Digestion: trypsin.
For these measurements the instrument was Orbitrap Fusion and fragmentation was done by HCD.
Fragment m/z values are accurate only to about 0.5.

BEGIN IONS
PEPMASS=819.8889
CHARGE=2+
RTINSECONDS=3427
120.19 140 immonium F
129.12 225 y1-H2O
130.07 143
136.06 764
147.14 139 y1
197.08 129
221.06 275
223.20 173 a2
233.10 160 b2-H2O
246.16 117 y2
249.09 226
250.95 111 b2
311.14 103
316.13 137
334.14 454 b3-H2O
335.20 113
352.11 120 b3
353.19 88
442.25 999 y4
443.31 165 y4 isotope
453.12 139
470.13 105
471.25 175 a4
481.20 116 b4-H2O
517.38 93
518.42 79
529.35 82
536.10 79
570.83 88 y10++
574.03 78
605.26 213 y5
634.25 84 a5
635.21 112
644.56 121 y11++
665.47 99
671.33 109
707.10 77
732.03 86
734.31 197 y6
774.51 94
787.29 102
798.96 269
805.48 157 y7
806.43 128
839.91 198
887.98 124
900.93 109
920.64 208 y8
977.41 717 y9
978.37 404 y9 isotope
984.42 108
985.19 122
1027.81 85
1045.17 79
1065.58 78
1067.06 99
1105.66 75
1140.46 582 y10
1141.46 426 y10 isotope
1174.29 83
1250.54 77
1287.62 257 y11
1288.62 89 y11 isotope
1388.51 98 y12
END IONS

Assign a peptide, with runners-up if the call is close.
YSTFYGDAEYPVVK (prob. 99%)